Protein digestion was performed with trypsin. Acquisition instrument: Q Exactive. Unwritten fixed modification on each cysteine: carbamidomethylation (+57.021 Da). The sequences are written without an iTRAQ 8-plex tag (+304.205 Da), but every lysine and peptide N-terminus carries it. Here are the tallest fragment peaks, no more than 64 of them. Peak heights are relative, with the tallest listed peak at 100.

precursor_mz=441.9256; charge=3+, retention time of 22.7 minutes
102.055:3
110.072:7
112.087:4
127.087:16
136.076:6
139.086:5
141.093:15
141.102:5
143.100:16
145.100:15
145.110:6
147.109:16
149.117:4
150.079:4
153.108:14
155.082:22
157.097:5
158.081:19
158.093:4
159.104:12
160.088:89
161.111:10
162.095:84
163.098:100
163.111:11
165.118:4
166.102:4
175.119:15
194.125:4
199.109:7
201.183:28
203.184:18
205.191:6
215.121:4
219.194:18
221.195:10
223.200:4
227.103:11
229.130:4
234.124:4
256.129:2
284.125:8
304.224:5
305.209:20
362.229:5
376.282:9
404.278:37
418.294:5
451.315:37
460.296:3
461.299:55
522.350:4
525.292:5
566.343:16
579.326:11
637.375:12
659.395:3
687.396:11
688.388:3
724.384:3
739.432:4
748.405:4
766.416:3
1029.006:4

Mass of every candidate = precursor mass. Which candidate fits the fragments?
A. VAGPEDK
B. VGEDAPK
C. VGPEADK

C, namely VGPEADK. The number of matched b and y ions is 3 for A, 3 for B and 7 for C.

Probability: 99%
Identified fragments:
102.055,Imm-E
284.125,int GPE
305.209,intact tag
376.282,a1
404.278,b1
451.315,y1
461.299,b2
566.343,y2
637.375,y3
659.395,a4
687.396,b4
748.405,y4-H2O
766.416,y4